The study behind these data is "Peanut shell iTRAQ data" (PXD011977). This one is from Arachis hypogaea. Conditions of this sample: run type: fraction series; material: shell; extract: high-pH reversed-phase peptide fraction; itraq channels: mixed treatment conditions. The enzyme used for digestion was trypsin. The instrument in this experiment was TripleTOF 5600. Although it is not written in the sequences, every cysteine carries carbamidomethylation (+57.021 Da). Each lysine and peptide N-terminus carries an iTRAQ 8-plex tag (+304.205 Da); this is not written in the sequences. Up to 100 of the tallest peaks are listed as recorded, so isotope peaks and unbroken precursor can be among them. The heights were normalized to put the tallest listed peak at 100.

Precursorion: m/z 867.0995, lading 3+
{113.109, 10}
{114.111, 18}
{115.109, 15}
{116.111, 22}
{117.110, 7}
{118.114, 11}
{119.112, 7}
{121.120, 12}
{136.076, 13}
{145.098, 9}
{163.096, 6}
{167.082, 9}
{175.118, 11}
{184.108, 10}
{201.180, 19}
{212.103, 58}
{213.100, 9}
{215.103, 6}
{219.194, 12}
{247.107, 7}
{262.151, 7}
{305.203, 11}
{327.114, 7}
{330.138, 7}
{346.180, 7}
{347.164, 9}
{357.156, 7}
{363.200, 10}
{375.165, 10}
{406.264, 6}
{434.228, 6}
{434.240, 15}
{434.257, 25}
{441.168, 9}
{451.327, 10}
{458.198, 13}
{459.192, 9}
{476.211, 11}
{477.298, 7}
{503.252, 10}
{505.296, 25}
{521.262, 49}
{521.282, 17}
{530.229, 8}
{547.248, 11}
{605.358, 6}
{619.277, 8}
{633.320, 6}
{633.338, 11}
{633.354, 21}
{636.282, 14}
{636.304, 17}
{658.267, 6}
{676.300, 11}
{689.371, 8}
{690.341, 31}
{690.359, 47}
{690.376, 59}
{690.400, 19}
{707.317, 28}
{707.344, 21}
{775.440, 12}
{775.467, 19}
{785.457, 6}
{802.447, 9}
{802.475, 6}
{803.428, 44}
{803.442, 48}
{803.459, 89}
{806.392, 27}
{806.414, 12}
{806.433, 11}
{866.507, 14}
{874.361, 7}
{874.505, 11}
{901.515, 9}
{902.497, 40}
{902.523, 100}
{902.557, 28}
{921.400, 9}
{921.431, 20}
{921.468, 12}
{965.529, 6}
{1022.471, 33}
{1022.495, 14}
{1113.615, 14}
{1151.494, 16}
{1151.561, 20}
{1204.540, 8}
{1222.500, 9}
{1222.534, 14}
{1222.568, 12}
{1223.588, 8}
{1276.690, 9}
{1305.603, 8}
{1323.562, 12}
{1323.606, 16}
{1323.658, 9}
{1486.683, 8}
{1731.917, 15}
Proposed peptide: EAQGLVPNYTAETDVADSATSR (confidence 99%)
Mods: only the fixed ones
Chemical formula: C102[13C]7H175N30[15N]O42
Share of listed intensity explained: 53%
Cleavages seen: 19 of 21
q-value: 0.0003
From protein: Uncharacterized protein (Ahy_A02g007510, A0A445ECE1)
Organism: Arachis hypogaea
Neutral mass: 2598.277 Da
Order not fixed by the main ion series: P7-N8, A11-E12
Peak annotations: reporter ion at 113.11, reporter ion at 114.11, reporter ion at 115.11, reporter ion at 116.11, reporter ion at 117.11, reporter ion at 118.11, reporter ion at 119.11, reporter ion at 121.12, immonium Y at 136.08, y(1) at 175.12, internal PN-CO at 184.11, internal PN at 212.10, internal DV at 215.10, y(2) at 262.15, y(3) at 363.20, internal PNY at 375.17, a(1) at 406.26, y(4) at 434.24, b(1) at 434.26, a(2) at 477.30, y(5)-H2O at 503.25, b(2) at 505.30, y(5) at 521.26, a(3) at 605.36, y(6)-NH3 at 619.28, b(3) at 633.35, y(6) at 636.30, internal PNYTAE at 676.30, b(4) at 690.38, y(7) at 707.34, a(5) at 775.47, b(5)-H2O at 785.46, b(5) at 803.46, y(8) at 806.39, b(6) at 902.52, y(9) at 921.43, y(10) at 1022.47, b(8) at 1113.62, y(12)-H2O at 1204.54, y(12) at 1222.57, b(9) at 1276.69, y(13)-H2O at 1305.60, y(13) at 1323.61, y(14) at 1486.68